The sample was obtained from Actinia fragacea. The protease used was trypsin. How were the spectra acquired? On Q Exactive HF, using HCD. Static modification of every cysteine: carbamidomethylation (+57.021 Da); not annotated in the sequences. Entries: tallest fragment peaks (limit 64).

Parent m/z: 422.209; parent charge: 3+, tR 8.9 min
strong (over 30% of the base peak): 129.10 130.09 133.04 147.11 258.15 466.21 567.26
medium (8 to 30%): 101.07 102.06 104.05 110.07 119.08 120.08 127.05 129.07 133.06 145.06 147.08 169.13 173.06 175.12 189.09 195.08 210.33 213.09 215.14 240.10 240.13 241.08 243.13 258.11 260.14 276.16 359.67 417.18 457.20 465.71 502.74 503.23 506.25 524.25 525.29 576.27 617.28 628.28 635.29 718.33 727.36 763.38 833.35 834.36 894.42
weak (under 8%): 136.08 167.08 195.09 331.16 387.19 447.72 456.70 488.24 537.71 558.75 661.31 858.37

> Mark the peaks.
{"immonium Q": 101.07, "immonium E": 102.06, "immonium M": 104.05, "y1-H2O": 129.10, "y1-NH3": 130.09, "y1": 147.11, "a2": 215.14, "b2": 243.13, "y2-H2O": 258.15, "y2": 276.16, "y3-H2O": 387.19, "y7++": 447.72, "y4-H2O": 488.24, "y8-H2O++": 502.74, "y8-NH3++": 503.23, "y4": 506.25, "y9-H2O++": 567.26, "y9++": 576.27, "y5-H2O": 617.28, "y5": 635.29, "y6": 763.38, "y7": 894.42}

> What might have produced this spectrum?
IEQMKETEEK 99%

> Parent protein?
Myosin heavy chain, striated muscle-like isoform X1 (LOC116299520, A0A6P8IE54, Actinia tenebrosa), residues 843 to 852.

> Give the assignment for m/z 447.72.
The m/z 447.72 peak is y7++, meaning the last 7 residues (MKETEEK), charge 2+.